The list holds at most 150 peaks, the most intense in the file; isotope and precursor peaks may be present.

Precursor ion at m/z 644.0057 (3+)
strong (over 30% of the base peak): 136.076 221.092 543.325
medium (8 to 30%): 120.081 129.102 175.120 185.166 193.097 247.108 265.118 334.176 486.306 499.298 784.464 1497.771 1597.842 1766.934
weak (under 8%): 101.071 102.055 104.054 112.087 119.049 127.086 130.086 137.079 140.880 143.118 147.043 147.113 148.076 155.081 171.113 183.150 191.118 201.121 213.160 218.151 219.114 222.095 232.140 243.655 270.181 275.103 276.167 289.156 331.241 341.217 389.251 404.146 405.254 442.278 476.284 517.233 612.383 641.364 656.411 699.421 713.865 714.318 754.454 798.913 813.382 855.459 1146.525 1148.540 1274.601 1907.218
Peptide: YGLVAFASSLDQIGPITR and a sodium ion in place of a proton (+21.982 Da), position not fixed by the fragments (confidence 0.90)
Source protein: Glutamyl-tRNA(Gln) amidotransferase subunit A (gatA, O06491)
Observed mass: 1928.995 Da
Ions assigned:
* 136.076 = imm. Y
* 221.092 = b2
* 543.325 = y5
* 334.176 = b3
* 1497.771 = y14
* 175.120 = y1
* 120.081 = imm. F
* 486.306 = y4
* 784.464 = y7
* 185.166 = LV-CO internal
* 1766.934 = y17
* 193.097 = a2
* 656.411 = y6
* 137.079 = imm. Y isotope
* 798.913 = y15++
* 171.113 = GL internal
* 276.167 = y2
* 219.114 = AF internal
* 213.160 = LV internal
* 270.181 = GLV internal
* 222.095 = b2 isotope
* 143.118 = GL-CO internal
* 243.655 = y4++
* 855.459 = y16++
* 389.251 = y3
* 713.865 = y13++
* 191.118 = AF-CO internal
* 155.081 = GP internal
* 1274.601 = b12
* 341.217 = GLVA internal
* 127.086 = GP-CO internal
* 112.087 = imm. R-NH3
* 101.071 = imm. Q

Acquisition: The sample was obtained from Bacillus subtilis subsp. subtilis str. 168. The sample: strain: 168. Proteins were subjected to digestion with trypsin. Which instrument? Q Exactive.